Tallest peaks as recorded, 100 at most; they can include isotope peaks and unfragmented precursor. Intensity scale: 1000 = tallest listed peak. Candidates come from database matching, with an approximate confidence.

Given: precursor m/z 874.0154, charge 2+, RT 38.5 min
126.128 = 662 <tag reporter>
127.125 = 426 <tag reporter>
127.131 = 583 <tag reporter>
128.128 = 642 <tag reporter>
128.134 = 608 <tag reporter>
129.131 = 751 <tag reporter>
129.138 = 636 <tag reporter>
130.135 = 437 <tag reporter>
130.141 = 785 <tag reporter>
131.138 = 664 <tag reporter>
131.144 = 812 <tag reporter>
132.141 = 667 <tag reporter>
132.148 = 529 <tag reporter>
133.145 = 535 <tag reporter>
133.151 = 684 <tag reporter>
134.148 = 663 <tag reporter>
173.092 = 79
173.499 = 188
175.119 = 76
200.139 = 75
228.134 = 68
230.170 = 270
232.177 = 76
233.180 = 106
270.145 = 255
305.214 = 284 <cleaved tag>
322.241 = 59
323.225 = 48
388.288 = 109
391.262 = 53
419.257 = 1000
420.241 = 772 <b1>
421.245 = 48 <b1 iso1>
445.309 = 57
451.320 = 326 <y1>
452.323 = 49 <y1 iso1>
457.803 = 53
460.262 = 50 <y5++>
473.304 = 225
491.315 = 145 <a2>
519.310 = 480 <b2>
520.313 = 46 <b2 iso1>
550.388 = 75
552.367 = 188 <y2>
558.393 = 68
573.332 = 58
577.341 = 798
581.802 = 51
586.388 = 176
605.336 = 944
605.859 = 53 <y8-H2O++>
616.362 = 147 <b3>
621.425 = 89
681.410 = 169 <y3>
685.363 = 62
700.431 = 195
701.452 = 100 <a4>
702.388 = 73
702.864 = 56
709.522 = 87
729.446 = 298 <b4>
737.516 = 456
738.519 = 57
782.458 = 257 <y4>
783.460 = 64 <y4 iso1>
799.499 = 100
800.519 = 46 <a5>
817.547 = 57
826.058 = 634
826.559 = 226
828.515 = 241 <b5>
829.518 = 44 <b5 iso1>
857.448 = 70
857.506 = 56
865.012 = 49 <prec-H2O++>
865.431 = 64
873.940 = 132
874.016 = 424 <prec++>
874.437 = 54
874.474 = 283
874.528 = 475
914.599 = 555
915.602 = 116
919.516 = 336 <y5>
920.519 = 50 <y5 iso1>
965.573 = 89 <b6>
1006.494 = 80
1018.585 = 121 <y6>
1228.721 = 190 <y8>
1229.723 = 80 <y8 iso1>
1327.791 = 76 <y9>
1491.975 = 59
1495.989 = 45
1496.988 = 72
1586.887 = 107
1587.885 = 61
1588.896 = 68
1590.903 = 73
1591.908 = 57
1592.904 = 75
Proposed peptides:
1. [TMTpro]-DVPIVHTETK[TMTpro]	0.99
Formula: C66[13C]14H133N15[15N]4O23
Error: -0.6 ppm
Matched intensity: 62%
Bonds covered: 9 of 9
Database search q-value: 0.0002
Organism: Rattus norvegicus
Precursor neutral mass: 1746.016 Da

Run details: The sample originates from Rattus norvegicus. Recorded for this sample: material: whole brain. Enzyme: trypsin. Acquisition details: instrument Orbitrap Fusion, fragmentation HCD.